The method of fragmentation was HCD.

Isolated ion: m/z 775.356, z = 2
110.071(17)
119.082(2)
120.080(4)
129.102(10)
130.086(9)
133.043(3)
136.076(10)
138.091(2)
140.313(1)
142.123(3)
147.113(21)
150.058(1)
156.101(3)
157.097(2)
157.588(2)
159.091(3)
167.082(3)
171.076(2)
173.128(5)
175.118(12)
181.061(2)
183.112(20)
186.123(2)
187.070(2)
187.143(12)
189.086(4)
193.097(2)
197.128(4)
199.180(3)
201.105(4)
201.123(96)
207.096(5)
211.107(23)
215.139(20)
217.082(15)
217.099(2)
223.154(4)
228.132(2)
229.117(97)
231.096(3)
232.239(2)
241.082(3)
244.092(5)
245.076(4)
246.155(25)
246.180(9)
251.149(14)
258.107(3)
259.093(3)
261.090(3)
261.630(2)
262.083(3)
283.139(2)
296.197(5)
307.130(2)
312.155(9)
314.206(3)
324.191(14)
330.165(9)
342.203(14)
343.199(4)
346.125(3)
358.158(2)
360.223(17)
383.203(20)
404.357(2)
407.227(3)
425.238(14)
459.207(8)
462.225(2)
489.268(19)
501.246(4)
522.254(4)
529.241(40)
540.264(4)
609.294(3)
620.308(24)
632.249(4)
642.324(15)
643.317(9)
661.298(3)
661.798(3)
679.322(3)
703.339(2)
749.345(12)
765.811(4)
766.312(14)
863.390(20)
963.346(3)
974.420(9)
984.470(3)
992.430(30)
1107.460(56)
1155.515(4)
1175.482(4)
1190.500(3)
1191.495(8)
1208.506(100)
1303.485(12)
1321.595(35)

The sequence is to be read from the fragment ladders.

Precursor neutral mass is 1548.697 Da (m/z 775.356, charge state 2+).

y ladder (C-terminus first), start = water + proton (19.018):
y1 147.113: +128.095 = K
y2 246.180: +99.067 = V
y3 360.223: +114.043 = N
y4 489.268: +129.045 = E
y5 620.308: +131.040 = M
y6 749.345: +129.037 = E
y7 863.390: +114.045 = N
y8 992.430: +129.040 = E
y9 1107.460: +115.030 = D
y10 1208.506: +101.046 = T
y11 1321.595: +113.089 = L/I
Subtract the last y ion from the whole peptide (MH+): 228.11 = a gap that could be D + L/I, or E + V, or M + P

From a start of one proton (1.007), the b ions read from the N-terminal end:
b2 229.117: +228.110 = a gap that could be D + L/I, or E + V, or M + P
b3 342.203: +113.086 = L/I
b(n) 1190.500: +848.297 = an open gap
MH+ less water exceeds the last b ion by 341.19, corresponding to an open gap

These steps get as far as (228.110 Da)LTDENEMENVK, leaving the gaps open. L is written for L/I.

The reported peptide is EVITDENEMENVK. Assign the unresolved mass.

- EV: calculated 228.111, observed 228.110
Whole peptide: calculated 1548.698 Da, measured 1548.697.

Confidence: 99%
Annotation: y1-H2O 129.102; y1-NH3 130.086; y1 147.113; internal-IT-CO 187.143; internal-TD-CO 189.086; internal-IT-H2O 197.128; a2 201.123; b2-H2O 211.107; internal-IT 215.139; internal-TD 217.082; b2 229.117; internal-EN 244.092; internal-DE 245.076; y2 246.180; internal-EM 261.090; internal-ITD-H2O 312.155; a3 314.206; b3-H2O 324.191; internal-ITD 330.165; b3 342.203; y3-NH3 343.199; internal-TDE 346.125; y3 360.223; b4-H2O 425.238; internal-ITDE 459.207; y4 489.268; b5-H2O 540.264; y5 620.308; y11++ 661.298; y11++ isotope 661.798; y6 749.345; y7 863.390; y8-H2O 974.420; y8 992.430; y9 1107.460; b10 1190.500; y10-NH3 1191.495; y10 1208.506; y11 1321.595